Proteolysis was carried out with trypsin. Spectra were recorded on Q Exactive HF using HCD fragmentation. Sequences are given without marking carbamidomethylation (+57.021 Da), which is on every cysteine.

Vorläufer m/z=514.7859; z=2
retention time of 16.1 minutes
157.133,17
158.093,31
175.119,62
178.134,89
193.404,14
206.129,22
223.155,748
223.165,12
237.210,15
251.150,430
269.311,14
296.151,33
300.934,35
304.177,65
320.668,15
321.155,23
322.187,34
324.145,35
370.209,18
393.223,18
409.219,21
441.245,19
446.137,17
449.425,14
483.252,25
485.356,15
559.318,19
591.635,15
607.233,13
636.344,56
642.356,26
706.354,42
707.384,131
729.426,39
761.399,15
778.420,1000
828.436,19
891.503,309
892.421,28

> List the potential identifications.
HIAAQVAYR, high, 98%

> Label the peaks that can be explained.
| m/z | ion |
|---|---|
| 158.093 | y(1)-NH3 |
| 175.119 | y(1) |
| 223.155 | a(2) |
| 251.150 | b(2) |
| 304.177 | b(3)-H2O |
| 321.155 | y(2)-NH3 |
| 322.187 | b(3) |
| 370.209 | internal-AAQV |
| 393.223 | b(4) |
| 409.219 | y(3) |
| 636.344 | y(5) |
| 707.384 | y(6) |
| 761.399 | y(7)-NH3 |
| 778.420 | y(7) |
| 891.503 | y(8) |

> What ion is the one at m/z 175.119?
What appears at m/z 175.119 is y(1), namely the last residue (R), charge 1+.